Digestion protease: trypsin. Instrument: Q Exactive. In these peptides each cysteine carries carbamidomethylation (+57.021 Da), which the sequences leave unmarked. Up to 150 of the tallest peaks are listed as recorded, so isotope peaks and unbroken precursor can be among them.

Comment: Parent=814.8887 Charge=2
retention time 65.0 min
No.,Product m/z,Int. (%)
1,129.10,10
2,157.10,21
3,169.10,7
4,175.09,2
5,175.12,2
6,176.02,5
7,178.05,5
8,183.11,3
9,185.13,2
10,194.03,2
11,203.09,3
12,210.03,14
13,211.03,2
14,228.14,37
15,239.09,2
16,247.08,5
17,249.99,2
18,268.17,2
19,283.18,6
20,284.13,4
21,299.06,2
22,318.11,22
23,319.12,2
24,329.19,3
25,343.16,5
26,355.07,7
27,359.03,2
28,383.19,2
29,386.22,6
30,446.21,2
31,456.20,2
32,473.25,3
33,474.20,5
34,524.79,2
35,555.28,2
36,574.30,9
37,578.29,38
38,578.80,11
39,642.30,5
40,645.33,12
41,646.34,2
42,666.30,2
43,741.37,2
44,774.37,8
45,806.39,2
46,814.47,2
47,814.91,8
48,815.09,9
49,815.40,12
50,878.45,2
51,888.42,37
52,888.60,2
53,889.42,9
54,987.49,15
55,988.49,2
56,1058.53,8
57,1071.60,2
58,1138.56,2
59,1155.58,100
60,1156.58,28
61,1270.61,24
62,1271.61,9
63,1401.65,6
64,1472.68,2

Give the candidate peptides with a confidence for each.
GVAMDPAVNEATSGPGR
Certainty: 99%
Alternative assignments: nothing close

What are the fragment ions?
y1 = 175.12, y3 = 329.19, y4 = 386.22, y5 = 473.25, y6 = 574.30, y7 = 645.33, y8 = 774.37, y9 = 888.42, y10 = 987.49, y11 = 1058.53, y12 = 1155.58, y12 2+ = 578.29, y13 = 1270.61, y14 = 1401.65, y15 = 1472.68, b2 = 157.10, b3 = 228.14, b5 = 474.20, b7 = 642.30, b8 = 741.37, y12-NH3 = 1138.56, b5-H2O = 456.20, a2 = 129.10, a5 = 446.21, prec-NH3 2+ = 806.39, PA internal = 169.10, AM-CO internal = 175.09, AM internal = 203.09, MD internal = 247.08, PAV internal = 268.17, DPA internal = 284.13, AMD internal = 318.11, VNE internal = 343.16, DPAV internal = 383.19, AMD internal iso1 = 319.12, y12 2+ iso1 = 578.80, y7 iso1 = 646.34, y9 iso1 = 889.42, y10 iso1 = 988.49, y12 iso1 = 1156.58, y13 iso1 = 1271.61

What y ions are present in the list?
y1, y3, y4, y5, y6, y7, y8, y9, y10, y11, y12, y13, y14 and y15.

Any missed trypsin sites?
No site was missed.

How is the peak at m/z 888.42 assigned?
At m/z 888.42 the ion is y9, which denotes the last 9 residues (NEATSGPGR), charge 1+.